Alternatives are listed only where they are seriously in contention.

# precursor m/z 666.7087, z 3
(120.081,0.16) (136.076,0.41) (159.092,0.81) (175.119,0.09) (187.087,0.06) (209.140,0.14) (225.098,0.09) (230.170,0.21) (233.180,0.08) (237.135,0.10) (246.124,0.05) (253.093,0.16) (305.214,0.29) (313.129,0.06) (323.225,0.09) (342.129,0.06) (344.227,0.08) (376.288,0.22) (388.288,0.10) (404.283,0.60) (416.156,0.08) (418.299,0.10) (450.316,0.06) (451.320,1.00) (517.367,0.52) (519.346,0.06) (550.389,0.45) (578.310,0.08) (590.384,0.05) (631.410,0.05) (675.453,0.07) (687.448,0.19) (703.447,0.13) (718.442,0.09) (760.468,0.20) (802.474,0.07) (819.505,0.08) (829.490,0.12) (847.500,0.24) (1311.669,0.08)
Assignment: [TMTpro]-VLWGSWYDHVK[TMTpro]
Confidence: confident
PTMs: a TMTpro tag on the N-terminus and a TMTpro tag on K11
Elemental formula: C84[13C]14H142N18[15N]4O22
Explained intensity: 81%
Backbone bonds with an ion: 9 of 10
Stretches of unproven order: W6-Y7
Annotated peaks: y1 at 451.320 | imm(W) at 159.092 | b1 at 404.283 | b2 at 517.367 | y2 at 550.389 | imm(Y) at 136.076 | cleaved tag at 305.214 | b5 at 847.500 | a1 at 376.288 | b4 at 760.468 | y3 at 687.448 | internal DH at 253.093 | internal HV-CO at 209.140 | b3 at 703.447 | b5-H2O at 829.490 | internal HV at 237.135 | internal DH-CO at 225.098 | a5 at 819.505 | internal YDH at 416.156 | b8 at 1311.669 | y3++ at 344.227 | y4 at 802.474 | a3 at 675.453

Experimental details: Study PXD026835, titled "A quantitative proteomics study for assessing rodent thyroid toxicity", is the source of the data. organism=Rattus norvegicus. Male Wistar rats were fed the direct thyroid toxicant propylthiouracil or the indirect toxicant phenytoin at two doses for 2 or 4 weeks, or 4 weeks plus 2 weeks recovery, with vehicle-diet controls, to study thyroid toxicity by multi-omics. Liver and thyroid proteomes were measured in TMTpro 16-plex mixes, each combining treatment groups, controls and a pooled reference. The runs here are the two fractions of one liver TMT mix. Peptides were generated by digestion with trypsin. Instrument: Q Exactive HF (fragmentation by HCD).